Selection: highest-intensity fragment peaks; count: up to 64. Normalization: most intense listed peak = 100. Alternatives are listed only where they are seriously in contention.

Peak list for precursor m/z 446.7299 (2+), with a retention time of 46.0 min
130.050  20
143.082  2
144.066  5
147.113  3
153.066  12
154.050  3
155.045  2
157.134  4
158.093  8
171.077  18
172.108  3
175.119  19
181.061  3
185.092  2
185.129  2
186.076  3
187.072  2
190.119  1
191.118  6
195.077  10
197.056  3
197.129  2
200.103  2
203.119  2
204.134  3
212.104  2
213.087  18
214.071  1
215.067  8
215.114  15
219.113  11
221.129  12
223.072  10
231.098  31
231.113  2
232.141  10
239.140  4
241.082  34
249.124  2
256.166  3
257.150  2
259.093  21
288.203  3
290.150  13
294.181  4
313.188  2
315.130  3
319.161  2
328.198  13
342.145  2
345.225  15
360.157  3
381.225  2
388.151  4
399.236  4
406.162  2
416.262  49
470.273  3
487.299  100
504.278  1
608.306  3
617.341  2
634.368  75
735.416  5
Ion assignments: [(130.050, "a1"), (143.082, "internal-AA"), (157.134, "internal-AL-CO"), (158.093, "y1-NH3"), (175.119, "y1"), (185.129, "internal-AL"), (191.118, "internal-FA-CO"), (215.114, "y2-NH3"), (219.113, "internal-FA"), (221.129, "internal-TF-CO"), (231.098, "a2"), (231.113, "internal-TF-H2O"), (232.141, "y2"), (241.082, "b2-H2O"), (249.124, "internal-TF"), (256.166, "internal-AAL"), (259.093, "b2"), (290.150, "internal-FAA"), (313.188, "internal-AALG"), (328.198, "y3-NH3"), (345.225, "y3"), (388.151, "b3-H2O"), (399.236, "y4-NH3"), (406.162, "b3"), (416.262, "y4"), (470.273, "y5-NH3"), (487.299, "y5"), (617.341, "y6-NH3"), (634.368, "y6"), (735.416, "y7")]
Peptide: [+42.0106]-DTFAALGR
Est. probability: 99%
Not ruled out: none found
Modifications: acetylation on the N-terminus
Elemental formula: C39H61N11O13
Calculated mass: 891.4450 Da
Precursor error: +0.2 ppm
Share of listed intensity explained: 77%
Measured neutral mass: 891.445 Da

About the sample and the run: The sample material stems from Homo sapiens. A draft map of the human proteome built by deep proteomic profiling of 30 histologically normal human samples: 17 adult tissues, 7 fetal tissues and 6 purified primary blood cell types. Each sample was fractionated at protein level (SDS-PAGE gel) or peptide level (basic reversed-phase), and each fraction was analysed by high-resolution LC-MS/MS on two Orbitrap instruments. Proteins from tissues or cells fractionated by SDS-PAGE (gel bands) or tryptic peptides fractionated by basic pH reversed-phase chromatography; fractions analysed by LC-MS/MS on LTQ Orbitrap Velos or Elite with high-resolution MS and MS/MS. Recorded for this sample: clinical group: histologically normal; time: fetal; material: heart; extract: SDS-PAGE gel protein fractionation; method: gel fractionation, LTQ Orbitrap Velos; fraction: 22. Peptides were generated by digestion with trypsin. The peptide ions were fragmented by HCD.